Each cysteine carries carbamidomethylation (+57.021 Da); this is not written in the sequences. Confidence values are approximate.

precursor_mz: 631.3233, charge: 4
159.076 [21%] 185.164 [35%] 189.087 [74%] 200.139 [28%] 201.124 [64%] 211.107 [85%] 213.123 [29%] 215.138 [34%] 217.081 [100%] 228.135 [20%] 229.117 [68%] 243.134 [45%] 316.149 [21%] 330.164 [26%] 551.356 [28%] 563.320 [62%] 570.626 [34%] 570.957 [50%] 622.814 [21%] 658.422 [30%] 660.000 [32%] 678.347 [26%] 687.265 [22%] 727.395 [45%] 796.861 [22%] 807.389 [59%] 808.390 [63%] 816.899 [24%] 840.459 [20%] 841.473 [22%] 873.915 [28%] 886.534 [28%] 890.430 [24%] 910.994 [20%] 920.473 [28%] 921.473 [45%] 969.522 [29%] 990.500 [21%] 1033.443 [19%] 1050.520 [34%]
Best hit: SEVLNCGYGHGYSVLEVVNAVKK
Assignment confidence: tentative
Interpreted peaks: 658.422 = y(6), 886.534 = y(8), 990.500 = y(18)^2, 217.081 = b(2), 316.149 = b(3), 189.087 = a(2)
Likely interfering peptide: LGKEEGILELEDPATFK (3+), giving 563.320 = y(5), 678.347 = y(6), 727.395 = b(7), 807.389 = y(7), 920.473 = y(8), 969.522 = b(9)

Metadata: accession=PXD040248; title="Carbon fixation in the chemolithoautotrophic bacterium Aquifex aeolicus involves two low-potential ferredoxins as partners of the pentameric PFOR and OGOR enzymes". The analysed material came from Aquifex aeolicus. Recorded for this sample: strain: VF5; material: cells; medium: SME mineral medium with H2/CO2 and thiosulfate; time: late exponential phase; extract: soluble fraction. Protease for the digest: trypsin. Fragmentation: HCD; instrument: Q Exactive.